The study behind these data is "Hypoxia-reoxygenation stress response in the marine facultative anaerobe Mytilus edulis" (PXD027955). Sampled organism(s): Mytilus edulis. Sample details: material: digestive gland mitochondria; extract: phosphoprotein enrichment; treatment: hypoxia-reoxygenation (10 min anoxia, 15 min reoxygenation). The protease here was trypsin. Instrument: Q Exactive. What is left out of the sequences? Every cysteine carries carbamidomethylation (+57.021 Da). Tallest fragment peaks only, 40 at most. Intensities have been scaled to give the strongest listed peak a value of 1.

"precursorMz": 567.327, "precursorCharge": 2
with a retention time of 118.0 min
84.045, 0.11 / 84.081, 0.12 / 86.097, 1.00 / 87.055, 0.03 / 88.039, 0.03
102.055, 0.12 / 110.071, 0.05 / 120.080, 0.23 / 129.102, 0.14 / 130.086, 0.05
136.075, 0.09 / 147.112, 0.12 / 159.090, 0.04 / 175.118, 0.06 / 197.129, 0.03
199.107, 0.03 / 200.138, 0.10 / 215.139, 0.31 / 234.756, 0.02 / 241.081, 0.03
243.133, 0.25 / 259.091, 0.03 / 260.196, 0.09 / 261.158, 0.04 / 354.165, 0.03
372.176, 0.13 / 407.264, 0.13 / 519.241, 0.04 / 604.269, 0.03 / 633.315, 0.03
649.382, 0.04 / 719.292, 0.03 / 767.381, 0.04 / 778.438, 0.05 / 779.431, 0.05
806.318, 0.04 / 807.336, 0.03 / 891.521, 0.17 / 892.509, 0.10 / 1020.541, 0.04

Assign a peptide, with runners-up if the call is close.
IEIEEIFLK
Match confidence: 99%
Other possibilities: -

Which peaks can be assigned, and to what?
84.045 = imm(E-H2O) | 84.081 = imm(K-NH3) | 86.097 = imm(L/I) | 102.055 = imm(E) | 120.080 = imm(F) | 129.102 = y1-H2O | 130.086 = y1-NH3 | 147.112 = y1 | 215.139 = a2 | 241.081 = internal-EE-H2O | 243.133 = b2 | 259.091 = internal-EE | 260.196 = y2 | 261.158 = internal-IF | 354.165 = internal-EIE-H2O | 372.176 = internal-EIE | 407.264 = y3 | 519.241 = internal-EEIF | 649.382 = y5 | 778.438 = y6 | 891.521 = y7 | 1020.541 = y8

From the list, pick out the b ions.
b2.

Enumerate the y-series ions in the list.
y1, y2, y3, y5, y6, y7 and y8.

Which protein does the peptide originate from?
Phosphoinositide phospholipase C (MEDL_26753, A0A8S3RT83), residues 249 to 257.